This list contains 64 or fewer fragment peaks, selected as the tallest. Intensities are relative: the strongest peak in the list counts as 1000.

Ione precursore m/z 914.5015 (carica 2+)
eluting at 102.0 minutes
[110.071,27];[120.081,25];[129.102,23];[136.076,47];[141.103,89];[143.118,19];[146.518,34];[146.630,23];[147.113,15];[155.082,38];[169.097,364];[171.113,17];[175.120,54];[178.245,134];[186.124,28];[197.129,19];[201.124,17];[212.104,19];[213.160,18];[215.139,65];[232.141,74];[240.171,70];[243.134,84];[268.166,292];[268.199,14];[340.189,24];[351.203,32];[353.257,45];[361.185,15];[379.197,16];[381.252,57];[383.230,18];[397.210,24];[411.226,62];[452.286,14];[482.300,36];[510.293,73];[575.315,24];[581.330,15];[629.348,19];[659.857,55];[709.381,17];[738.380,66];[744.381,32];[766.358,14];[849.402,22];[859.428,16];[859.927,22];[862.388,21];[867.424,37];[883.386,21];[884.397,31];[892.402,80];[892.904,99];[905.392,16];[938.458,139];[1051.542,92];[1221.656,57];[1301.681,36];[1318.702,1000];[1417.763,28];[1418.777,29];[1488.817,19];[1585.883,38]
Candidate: LEPAVPGLIAEYTIEGR
Estimated confidence: very high, 99%
Alternative assignments: none
Modified residues: none; Molecular formula: C83H134N20O26; Bonds covered: 13 of 16; Measured neutral mass: 1826.988 Da
Labelled peaks: 136.08 -> imm(Y), 141.10 -> internal-PA-CO, 143.12 -> internal-AV-CO, 155.08 -> internal-PG, 169.10 -> internal-PA, 171.11 -> internal-AV, 175.12 -> y1, 197.13 -> internal-VP, 215.14 -> a2, 232.14 -> y2, 243.13 -> b2, 268.17 -> internal-PAV, 340.19 -> b3, 361.19 -> y3, 381.25 -> internal-PGLI, 383.23 -> a4, 397.21 -> internal-EPAV, 411.23 -> b4, 452.29 -> internal-PGLIA, 482.30 -> a5, 510.29 -> b5, 575.32 -> y5, 581.33 -> internal-PGLIAE, 659.86 -> y12 2+, 709.38 -> y13 2+, 738.38 -> y6, 849.40 -> y7-H2O, 867.42 -> y7, 938.46 -> y8, 1051.54 -> y9, 1221.66 -> y11, 1301.68 -> y12-NH3, 1318.70 -> y12, 1417.76 -> y13, 1418.78 -> y13 isotope, 1488.82 -> y14, 1585.88 -> y15

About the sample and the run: Sample organism: Moorella thermoacetica ATCC 39073. For digestion, trypsin was used. MS2 spectra: HCD, acquired on Orbitrap Fusion Lumos.